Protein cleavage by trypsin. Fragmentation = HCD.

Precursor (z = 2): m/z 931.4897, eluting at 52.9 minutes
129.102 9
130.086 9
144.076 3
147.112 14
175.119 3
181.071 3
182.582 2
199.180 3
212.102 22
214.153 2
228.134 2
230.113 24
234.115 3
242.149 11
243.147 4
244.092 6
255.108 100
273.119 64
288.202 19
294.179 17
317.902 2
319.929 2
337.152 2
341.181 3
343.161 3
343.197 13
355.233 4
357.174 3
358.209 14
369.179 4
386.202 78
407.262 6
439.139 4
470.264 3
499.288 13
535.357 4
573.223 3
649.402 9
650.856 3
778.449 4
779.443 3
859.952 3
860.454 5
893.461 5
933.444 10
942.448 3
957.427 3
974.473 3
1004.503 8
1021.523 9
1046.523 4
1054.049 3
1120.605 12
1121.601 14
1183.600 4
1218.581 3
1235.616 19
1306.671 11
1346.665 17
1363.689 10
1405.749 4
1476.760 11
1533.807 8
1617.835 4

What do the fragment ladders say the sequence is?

The 2+ precursor at m/z 931.4897 corresponds to a neutral mass of 1860.965 Da.

The y series goes from the C-terminus, and its starting value is water plus a proton (19.018):
y1 147.112: +128.094 = K
y2 294.179: +147.067 = F
y3 407.262: +113.083 = L/I
y4 535.357: +128.095 = K
y5 649.402: +114.045 = N
y6 778.449: +129.047 = E
y7 893.461: +115.012 = D
y8 1021.523: +128.062 = Q
y9 1120.605: +99.082 = V
y10 1235.616: +115.011 = D
y11 1363.689: +128.073 = Q
y12 1476.760: +113.071 = L/I
Subtract the last y ion from the whole peptide (MH+): 385.21 = a stretch that the mass alone does not identify

b ladder, starting at 1.007 for a proton, read from the N-terminus:
b? 273.119: +272.112 = a stretch that the mass alone does not identify
b? 386.202: +113.083 = L/I
b? 499.288: +113.086 = L/I

Reading, N- to C-terminus: [gap 272.112]LLQDVQDENKLFK (unresolved stretches are given as masses). I and L are not distinguished.

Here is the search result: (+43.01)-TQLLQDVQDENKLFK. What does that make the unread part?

272.112 = (+43.01)-TQ (calculated 272.112)
The peptide's calculated mass is 1860.958 Da.

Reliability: high, 99%
Interpreted peaks: y1 (147.112), y2 (294.179), y3 (407.262), y4 (535.357), y5 (649.402), y6 (778.449), y7 (893.461), y8 (1021.523), y9 (1120.605), y10 (1235.616), y11 (1363.689), y12 (1476.760), b2 (273.119), b3 (386.202), b4 (499.288), y1-H2O (129.102), y1-NH3 (130.086), y8-NH3 (1004.503), y10-NH3 (1218.581), y11-NH3 (1346.665), b2-H2O (255.108), b3-NH3 (369.179), a3 (358.209), internal QL-CO (214.153), internal VQ (228.134), internal QL (242.149), internal QD (244.092), internal QDV (343.161), internal QLL (355.233), internal LQD (357.174), y9 iso1 (1121.601)